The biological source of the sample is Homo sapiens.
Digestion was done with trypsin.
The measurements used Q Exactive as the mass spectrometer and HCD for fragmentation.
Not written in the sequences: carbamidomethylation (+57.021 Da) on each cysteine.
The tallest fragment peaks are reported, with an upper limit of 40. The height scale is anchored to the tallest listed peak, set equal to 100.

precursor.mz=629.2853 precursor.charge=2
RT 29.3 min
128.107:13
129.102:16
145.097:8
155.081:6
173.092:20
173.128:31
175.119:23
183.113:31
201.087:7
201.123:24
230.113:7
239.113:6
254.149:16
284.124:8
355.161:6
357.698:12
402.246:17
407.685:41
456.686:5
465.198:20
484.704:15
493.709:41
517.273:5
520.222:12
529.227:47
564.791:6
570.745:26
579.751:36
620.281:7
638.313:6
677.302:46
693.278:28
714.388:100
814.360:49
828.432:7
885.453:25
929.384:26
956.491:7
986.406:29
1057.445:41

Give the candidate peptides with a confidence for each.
{"VTAGN[Deamidated]HCDNLR": "secure, 99%"}

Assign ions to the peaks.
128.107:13 unassigned
129.102:16 unassigned
145.097:8 int(TA-CO)
155.081:6 int(TA-H2O)
173.092:20 int(TA)
173.128:31 a2
175.119:23 y1
183.113:31 b2-H2O
201.087:7 unassigned
201.123:24 b2
230.113:7 int(TAG)
239.113:6 unassigned
254.149:16 b3-H2O
284.124:8 unassigned
355.161:6 unassigned
357.698:12 unassigned
402.246:17 y3
407.685:41 y6(2+)
456.686:5 y7-NH3(2+)
465.198:20 y7(2+)
484.704:15 y8-H2O(2+)
493.709:41 y8(2+)
517.273:5 y4
520.222:12 y9-H2O(2+)
529.227:47 y9(2+)
564.791:6 unassigned
570.745:26 y10-H2O(2+)
579.751:36 y10(2+)
620.281:7 p-H2O(2+)
638.313:6 unassigned
677.302:46 y5
693.278:28 unassigned
714.388:100 unassigned
814.360:49 y6
828.432:7 unassigned
885.453:25 unassigned
929.384:26 y7
956.491:7 unassigned
986.406:29 y8
1057.445:41 y9

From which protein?
Keratin, type II cuticular Hb2 (KRT82, Q9NSB4), residues 320 to 330.